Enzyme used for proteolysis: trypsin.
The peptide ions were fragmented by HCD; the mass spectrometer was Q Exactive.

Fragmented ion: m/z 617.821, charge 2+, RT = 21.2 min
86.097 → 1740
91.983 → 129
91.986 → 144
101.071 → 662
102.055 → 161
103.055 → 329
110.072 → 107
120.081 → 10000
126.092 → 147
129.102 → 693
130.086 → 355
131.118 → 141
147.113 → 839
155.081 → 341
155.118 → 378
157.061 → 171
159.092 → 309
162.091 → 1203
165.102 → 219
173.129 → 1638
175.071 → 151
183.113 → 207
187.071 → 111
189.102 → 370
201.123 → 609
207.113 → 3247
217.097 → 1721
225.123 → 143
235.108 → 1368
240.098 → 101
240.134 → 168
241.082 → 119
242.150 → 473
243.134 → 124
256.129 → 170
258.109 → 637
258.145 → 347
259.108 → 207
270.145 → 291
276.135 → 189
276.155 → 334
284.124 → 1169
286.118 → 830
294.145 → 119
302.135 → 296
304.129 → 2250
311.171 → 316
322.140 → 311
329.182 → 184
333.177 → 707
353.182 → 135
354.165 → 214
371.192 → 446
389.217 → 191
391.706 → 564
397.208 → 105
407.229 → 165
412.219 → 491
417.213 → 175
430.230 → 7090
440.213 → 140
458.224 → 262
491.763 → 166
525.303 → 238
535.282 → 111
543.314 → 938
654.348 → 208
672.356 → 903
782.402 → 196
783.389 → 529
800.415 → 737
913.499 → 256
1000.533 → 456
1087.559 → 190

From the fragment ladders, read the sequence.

Precursor m/z = 617.821, charge = 2+, neutral mass = 1233.627 Da.

y series, C-terminal end first, starting from the mass of water plus a proton (19.018):
y1 147.113: +128.095 = K
y2 276.155: +129.042 = E
y3 333.177: +57.022 = G
y4 430.230: +97.053 = P
y5 543.314: +113.084 = L/I
y6 672.356: +129.042 = E
y7 800.415: +128.059 = Q
y8 913.499: +113.084 = L/I
y9 1000.533: +87.034 = S
y10 1087.559: +87.026 = S
Taking the last y ion from MH+ leaves 147.08 = F

For the b series, read from the N-terminus and start from a proton (1.007):
b2 235.108: +234.101 = perhaps A + Y, or F + S, or H + P (order unknown)
b3 322.140: +87.032 = S

Matched peptide: FSSLQELPGEK. Calculated mass: 1233.624 Da. The ladders do not distinguish L from I.

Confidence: 99%
Fragment ions: {"147.113": "y1 +K", "276.155": "y2 +E", "333.177": "y3 +G", "430.230": "y4 +P", "543.314": "y5 +L", "672.356": "y6 +E", "800.415": "y7 +Q", "913.499": "y8 +L", "1000.533": "y9 +S", "1087.559": "y10 +S", "235.108": "b2 +FS", "322.140": "b3 +S", "129.102": "y1-H2O", "130.086": "y1-NH3", "258.145": "y2-H2O", "412.219": "y4-H2O", "525.303": "y5-H2O", "654.348": "y6-H2O", "782.402": "y7-H2O", "783.389": "y7-NH3", "391.706": "y7-H2O^2", "491.763": "y9-H2O^2", "535.282": "y10-H2O^2", "217.097": "b2-H2O", "304.129": "b3-H2O", "417.213": "b4-H2O", "207.113": "a2", "294.145": "a3", "155.081": "internal PG", "157.061": "internal SS-H2O", "173.129": "internal SL-CO", "175.071": "internal SS", "183.113": "internal SL-H2O", "187.071": "internal GE", "201.123": "internal SL", "225.123": "internal EL-H2O", "240.098": "internal QE-H2O", "242.150": "internal LQ", "243.134": "internal EL", "258.109": "internal QE", "284.124": "internal PGE", "311.171": "internal SLQ-H2O", "329.182": "internal SLQ", "353.182": "internal LQE-H2O", "371.192": "internal LQE", "397.208": "internal ELPG", "458.224": "internal SLQE", "86.097": "imm L/I", "101.071": "imm Q", "102.055": "imm E", "120.081": "imm F"}